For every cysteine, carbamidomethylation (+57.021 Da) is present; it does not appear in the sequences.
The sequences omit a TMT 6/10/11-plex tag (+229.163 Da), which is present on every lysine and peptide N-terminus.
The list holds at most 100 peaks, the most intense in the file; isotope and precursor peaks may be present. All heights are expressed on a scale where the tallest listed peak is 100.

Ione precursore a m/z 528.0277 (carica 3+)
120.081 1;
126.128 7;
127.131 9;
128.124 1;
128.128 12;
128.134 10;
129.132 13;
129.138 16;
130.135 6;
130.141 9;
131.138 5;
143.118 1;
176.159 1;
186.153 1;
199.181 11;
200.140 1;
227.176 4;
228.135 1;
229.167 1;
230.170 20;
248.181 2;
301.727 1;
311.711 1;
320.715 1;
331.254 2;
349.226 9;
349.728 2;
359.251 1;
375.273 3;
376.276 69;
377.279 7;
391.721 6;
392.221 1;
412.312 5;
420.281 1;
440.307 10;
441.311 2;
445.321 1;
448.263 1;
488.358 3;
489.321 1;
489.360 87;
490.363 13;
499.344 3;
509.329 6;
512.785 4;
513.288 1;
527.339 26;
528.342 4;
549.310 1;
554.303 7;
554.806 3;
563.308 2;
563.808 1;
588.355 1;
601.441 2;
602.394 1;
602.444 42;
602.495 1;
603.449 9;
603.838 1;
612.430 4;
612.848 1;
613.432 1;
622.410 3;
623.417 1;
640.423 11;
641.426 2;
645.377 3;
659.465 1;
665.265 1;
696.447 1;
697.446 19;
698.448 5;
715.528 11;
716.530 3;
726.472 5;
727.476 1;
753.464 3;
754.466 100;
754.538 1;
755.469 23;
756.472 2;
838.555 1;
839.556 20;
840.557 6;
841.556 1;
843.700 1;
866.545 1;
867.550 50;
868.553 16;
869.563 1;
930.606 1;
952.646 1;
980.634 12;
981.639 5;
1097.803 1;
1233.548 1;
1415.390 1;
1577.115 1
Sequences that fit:
1. PLSIGGIIILK: 99%
Elemental formula: C70[13C]8H138N14[15N]2O17
Precursor error: -1.4 ppm
Share of listed intensity explained: 87%
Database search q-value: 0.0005
Protein: 26S proteasome non-ATPase regulatory subunit 1 (PSMD1, Q99460)
Residues: 905-915
Taxon: Homo sapiens
Neutral mass: 1581.061 Da
Labelled peaks: 126.128 tag reporter, 127.131 tag reporter, 128.124 tag reporter, 128.128 tag reporter, 128.134 tag reporter, 129.132 tag reporter, 129.138 tag reporter, 130.135 tag reporter, 130.141 tag reporter, 131.138 tag reporter, 199.181 int II-CO, 227.176 int II, 228.135 int IGG, 230.170 tag ion, 301.727 y3 2+, 359.251 y1-NH3, 376.276 y1, 377.279 y1 iso1, 412.312 a2, 440.307 b2, 441.311 b2 iso1, 489.360 y2, 490.363 y2 iso1, 499.344 a3, 509.329 b3-H2O, 602.444 y3, 603.449 y3 iso1, 612.430 a4, 613.432 a4 iso1, 622.410 b4-H2O, 623.417 b4-H2O iso1, 640.423 b4, 641.426 b4 iso1, 697.446 b5, 698.448 b5 iso1, 715.528 y4, 716.530 y4 iso1, 726.472 a6, 727.476 a6 iso1, 754.466 b6, 755.469 b6 iso1, 756.472 b6 iso2, 839.556 a7, 840.557 a7 iso1, 841.556 a7 iso2, 867.550 b7, 868.553 b7 iso1, 869.563 b7 iso2, 952.646 a8, 980.634 b8, 981.639 b8 iso1

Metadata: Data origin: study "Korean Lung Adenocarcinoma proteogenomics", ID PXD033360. The analysed material came from Homo sapiens. Recorded for this sample: material: lung tissue; clinical group: never-smoker lung adenocarcinoma without EGFR or ALK alteration; extract: tryptic peptides, high-pH reversed-phase fraction, global proteome; fraction: 11. Protease for the digest: trypsin. Fragmentation: HCD; instrument: Q Exactive.